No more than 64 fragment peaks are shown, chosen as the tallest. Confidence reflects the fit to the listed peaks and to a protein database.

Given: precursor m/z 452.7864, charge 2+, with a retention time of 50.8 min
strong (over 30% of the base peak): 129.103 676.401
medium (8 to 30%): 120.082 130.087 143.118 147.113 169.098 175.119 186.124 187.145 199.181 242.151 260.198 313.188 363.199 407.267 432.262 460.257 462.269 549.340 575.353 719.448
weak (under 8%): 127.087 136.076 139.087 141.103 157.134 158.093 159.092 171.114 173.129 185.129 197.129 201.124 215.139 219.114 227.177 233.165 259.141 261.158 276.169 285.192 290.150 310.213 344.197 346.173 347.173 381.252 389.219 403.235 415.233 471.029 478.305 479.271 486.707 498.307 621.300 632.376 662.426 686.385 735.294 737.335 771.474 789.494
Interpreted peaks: 147.113 = y(1) | 260.198 = y(2) | 407.267 = y(3) | 478.305 = y(4) | 549.340 = y(5) | 662.426 = y(6) | 719.448 = y(7) | 186.124 = b(2) | 498.307 = b(6) | 129.103 = y(1)-H2O | 130.087 = y(1)-NH3 | 169.098 = b(2)-NH3 | 242.151 = int. GLA | 290.150 = int. AAF | 313.188 = int. GLAA | 403.235 = int. LAAF | 120.082 = imm. F
Candidate sequences:
  GKGLAAFLK [very high]
Modified residues: none | Monoisotopic mass: 903.5542 Da | Error: +4.5 ppm | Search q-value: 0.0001 | From protein: Splicing factor 3B subunit 1 (SF3B1, O75533) | Position in protein: 740-748 | Species: Homo sapiens | Measured neutral mass: 903.558 Da | Stretches of unproven order: G1-K2
Another precursor seems to contribute: LLTLVSTR, 2+, precursor 451.79. Ions: 175.119 = y(1) | 227.177 = b(2) | 276.169 = y(2) | 363.199 = y(3) | 462.269 = y(4) | 575.353 = y(5) | 676.401 = y(6)

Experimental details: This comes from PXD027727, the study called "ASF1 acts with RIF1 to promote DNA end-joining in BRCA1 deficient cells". Sample from Homo sapiens. The sample: strain: HEK293T; material: cells; genotype: SFB tag knock-in at endogenous RIF1 N-terminus; treatment: bait: SFB-RIF1; extract: chromatin fraction, tandem affinity purification. Proteins were subjected to digestion with trypsin. Data were collected with HCD fragmentation on Q Exactive HF.